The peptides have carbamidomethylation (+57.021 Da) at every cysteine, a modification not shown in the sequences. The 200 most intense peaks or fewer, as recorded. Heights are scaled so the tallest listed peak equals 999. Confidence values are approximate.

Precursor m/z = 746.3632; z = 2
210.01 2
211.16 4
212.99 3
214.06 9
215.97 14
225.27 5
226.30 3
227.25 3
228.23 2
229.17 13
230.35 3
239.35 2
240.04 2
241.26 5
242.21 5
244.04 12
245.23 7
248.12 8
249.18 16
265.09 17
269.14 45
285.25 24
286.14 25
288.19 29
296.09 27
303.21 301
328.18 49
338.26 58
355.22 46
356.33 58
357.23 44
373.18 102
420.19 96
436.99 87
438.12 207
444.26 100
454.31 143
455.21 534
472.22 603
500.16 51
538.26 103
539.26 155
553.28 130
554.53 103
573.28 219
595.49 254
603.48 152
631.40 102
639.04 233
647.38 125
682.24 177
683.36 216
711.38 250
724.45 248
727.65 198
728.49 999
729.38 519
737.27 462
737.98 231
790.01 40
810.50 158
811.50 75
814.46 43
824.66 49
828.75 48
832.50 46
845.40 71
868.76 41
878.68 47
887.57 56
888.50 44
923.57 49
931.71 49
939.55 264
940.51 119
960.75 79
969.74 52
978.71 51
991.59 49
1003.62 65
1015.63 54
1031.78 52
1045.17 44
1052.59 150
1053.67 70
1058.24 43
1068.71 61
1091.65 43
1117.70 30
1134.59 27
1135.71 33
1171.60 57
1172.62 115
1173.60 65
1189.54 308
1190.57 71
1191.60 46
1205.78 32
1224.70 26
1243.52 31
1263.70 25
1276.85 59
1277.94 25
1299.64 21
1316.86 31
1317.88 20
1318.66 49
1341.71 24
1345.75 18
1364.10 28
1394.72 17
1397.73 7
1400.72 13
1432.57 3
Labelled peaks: y(2) +KR at 303.21 | y(5) +QTD at 647.38 | y(6) +Y at 810.50 | y(7) +E at 939.55 | y(8) +I at 1052.59 | y(10)++ +SH at 639.04 | b(5) at 553.28 | b(6) +E at 682.24 | b(7) +Y at 845.40 | y(9)-NH3 at 1172.62 | b(3)-NH3 at 286.14 | b(11)-H2O at 1299.64 | y(9)++ or b(10)++ at 595.49 | y(9) or b(10) at 1189.54 | p-H2O++ at 737.27 | y(6) 13C at 811.50 | y(7) 13C at 940.51 | y(8) 13C at 1053.67 | y(9)-NH3 13C at 1173.60
Suggested sequence: NTSHIEYQTDKR
Match confidence: confident
Modifications: none; Elemental formula: C62H98N20O23; Theoretical neutral mass: 1490.7114 Da; Bond coverage: 6 of 11; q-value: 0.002; From protein: Elongation factor Tu (tuf, A6QEK0); Organism: Staphylococcus aureus; Measured neutral mass: 1490.712 Da; Peptide ends: one end was not made by the enzyme

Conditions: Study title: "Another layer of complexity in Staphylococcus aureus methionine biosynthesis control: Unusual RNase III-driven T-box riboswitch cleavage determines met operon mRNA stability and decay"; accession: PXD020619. This sample is of Staphylococcus aureus subsp. aureus str. Newman origin. Recorded for this sample: strain: Newman; material: cells; medium: chemically defined medium without methionine; treatment: methionine addition after methionine deprivation; dose: 10 mM methionine. Peptides were produced with trypsin as the protease. Expect fragment mass errors of up to 0.5 m/z.